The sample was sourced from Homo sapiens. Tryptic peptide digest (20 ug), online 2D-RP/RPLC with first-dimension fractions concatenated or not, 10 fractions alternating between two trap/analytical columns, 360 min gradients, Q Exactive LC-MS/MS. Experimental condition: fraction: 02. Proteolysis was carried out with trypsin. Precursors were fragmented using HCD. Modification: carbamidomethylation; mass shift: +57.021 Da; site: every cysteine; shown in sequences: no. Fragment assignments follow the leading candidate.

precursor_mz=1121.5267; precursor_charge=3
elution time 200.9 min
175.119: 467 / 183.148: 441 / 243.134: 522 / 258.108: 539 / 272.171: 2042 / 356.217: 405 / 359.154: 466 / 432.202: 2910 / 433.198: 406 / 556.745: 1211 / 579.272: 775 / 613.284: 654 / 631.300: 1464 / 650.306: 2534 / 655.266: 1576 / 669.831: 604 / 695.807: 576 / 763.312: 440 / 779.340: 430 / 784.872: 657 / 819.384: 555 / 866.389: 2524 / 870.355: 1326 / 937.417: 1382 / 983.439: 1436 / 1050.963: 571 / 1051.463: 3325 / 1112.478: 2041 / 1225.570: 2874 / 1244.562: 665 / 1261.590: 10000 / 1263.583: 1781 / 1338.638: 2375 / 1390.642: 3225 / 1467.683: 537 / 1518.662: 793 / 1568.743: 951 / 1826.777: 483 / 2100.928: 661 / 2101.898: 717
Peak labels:
- y1, 175.119
- y2, 272.171
- y3, 432.202
- y4, 579.272
- y5, 650.306
- y6, 779.340
- y7, 866.389
- y8, 937.417
- y9, 1051.463
- y11, 1261.590
- y11^2, 631.300
- y12, 1390.642
- b6, 655.266
- b8, 870.355
- b9, 983.439
- b10, 1112.478
- b10^2, 556.745
- b11, 1225.570
- b11^2, 613.284
- b12, 1338.638
- b12^2, 669.831
- b13, 1467.683
- b14, 1568.743
- b14^2, 784.872
- b19, 2100.928
- b19^2, 1050.963
- y11-NH3, 1244.562
- b15-H2O^2, 819.384
- internal IE, 243.134
- internal QE, 258.108
- internal IEL, 356.217
- internal TQE, 359.154
Candidates:
#1 SEETHASQIELLETSSTQEPLNASEAFCPR at M+1 - 90%
PTMs: only the fixed ones
Chemical formula: C140H221N39O55S
Intensity explained: 90%
Cleavages seen: 19 of 29
From protein: MAD2L1-binding protein (MAD2L1BP, Q15013)
Protein positions: 23-52
Organism: Homo sapiens
Measured neutral mass: 3361.558 Da (M+1 peak)